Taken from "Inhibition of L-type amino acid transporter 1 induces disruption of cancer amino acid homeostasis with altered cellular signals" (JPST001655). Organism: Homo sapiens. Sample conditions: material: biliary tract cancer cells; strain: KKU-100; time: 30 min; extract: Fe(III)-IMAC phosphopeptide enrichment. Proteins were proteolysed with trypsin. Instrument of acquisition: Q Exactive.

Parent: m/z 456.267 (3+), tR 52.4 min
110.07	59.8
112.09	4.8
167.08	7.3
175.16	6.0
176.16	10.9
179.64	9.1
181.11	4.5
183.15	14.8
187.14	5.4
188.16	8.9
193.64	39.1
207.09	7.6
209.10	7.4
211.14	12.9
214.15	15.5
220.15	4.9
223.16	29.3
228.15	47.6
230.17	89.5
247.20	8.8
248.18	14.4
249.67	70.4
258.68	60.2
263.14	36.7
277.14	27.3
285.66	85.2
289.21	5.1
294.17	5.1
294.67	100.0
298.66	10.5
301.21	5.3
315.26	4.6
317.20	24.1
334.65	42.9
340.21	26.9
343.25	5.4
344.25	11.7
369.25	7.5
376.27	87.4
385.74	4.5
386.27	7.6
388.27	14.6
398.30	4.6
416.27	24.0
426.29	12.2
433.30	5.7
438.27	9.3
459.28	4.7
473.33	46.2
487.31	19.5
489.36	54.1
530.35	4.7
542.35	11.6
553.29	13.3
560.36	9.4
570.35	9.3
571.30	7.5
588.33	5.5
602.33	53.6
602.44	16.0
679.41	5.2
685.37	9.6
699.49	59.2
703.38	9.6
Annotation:
- y1 +K(tmt), 376.27
- y2 +L, 489.36
- y3 +L, 602.44
- y4 +P, 699.49
- b1 +(tmt)-R, 386.27
- b1++, 193.64
- b2++ +S(ph), 277.14
- b3++ +D, 334.65
- b2-H3PO4++, 228.15
- b3-H3PO4++, 285.66
- imm R-NH3, 112.09
- tag ion, 230.17
Proposed peptide: (tmt)-RS(ph)DPLLK(tmt)
Assignment confidence: 99%
Mods: a TMT 6/10/11-plex tag on the N-terminus, phosphorylation on S2 and a TMT 6/10/11-plex tag on K7; Molecular formula: C52[13C]8H106N13[15N]2O18P; Source protein: Protocadherin gamma-C3 (PCDHGC3, Q9UN70); Order taken from the database: none